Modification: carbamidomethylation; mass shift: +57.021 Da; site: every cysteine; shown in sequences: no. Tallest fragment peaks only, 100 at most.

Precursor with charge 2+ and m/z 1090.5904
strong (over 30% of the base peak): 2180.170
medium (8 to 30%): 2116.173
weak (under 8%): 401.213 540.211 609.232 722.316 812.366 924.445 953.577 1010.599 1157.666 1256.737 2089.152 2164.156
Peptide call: M[Oxidation]TYQSIAIVFGPTLLKPER (prob. 0.90)
Mods: oxidation on M1
Precursor mass error: -2.2 ppm
Bonds covered: 6 of 18
Source protein: Rho GTPase-activating protein 12 (Arhgap12, Q8C0D4)
Protein positions: 791-809
Neutral mass: 2179.166 Da
Residues whose order the peaks leave open: M1-Q4, S5-I8, P12-K16, P17-R19
Interpreted peaks: 401.213 is y3; 953.577 is y8; 1010.599 is y9; 1157.666 is y10; 1256.737 is y11; 540.211 is b4; 924.445 is b8; 609.232 is b5-H2O; 722.316 is b6-H2O; 2180.170 is p

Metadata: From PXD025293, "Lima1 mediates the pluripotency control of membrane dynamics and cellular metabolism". The sample derives from Mus musculus. The study examines the role of Lima1 in mouse embryos and pluripotent stem cells, including its control by the naive pluripotency circuit and its function in membrane blebbing and mitochondrial energetics. This proteomics dataset identifies potential Lima1 interactors by proximity-dependent biotinylation followed by enrichment of biotinylated peptides. Experimental condition: treatment: proximity-dependent biotinylation of Lima1 interactors; extract: anti-biotin antibody enrichment of biotinylated peptides. The enzyme used for digestion was trypsin. The instrument used was timsTOF Pro. Processing: isotope clusters collapsed and converted to charge 1; other peaks left as measured.